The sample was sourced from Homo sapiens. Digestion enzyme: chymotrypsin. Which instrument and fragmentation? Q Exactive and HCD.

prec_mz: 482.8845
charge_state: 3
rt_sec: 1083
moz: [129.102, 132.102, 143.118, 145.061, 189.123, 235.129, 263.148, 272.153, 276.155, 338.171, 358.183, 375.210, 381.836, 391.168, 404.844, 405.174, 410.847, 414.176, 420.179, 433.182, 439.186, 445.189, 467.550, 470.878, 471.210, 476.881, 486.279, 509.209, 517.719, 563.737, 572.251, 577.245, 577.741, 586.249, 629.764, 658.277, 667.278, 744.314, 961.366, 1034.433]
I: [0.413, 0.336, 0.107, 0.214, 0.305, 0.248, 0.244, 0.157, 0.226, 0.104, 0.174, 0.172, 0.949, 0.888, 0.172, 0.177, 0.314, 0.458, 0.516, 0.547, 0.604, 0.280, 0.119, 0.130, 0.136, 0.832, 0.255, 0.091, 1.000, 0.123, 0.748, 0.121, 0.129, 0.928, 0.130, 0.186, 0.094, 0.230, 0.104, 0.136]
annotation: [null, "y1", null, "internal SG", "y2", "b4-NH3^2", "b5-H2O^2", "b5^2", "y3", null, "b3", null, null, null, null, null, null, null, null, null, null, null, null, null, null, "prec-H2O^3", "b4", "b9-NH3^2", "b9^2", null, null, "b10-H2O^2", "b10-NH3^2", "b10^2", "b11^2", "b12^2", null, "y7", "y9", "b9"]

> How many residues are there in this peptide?
Its length is 13 residues.

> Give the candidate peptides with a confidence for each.
RSNKGC(cam)SEDHSGL
Estimated probability: 0.99
Could also be: none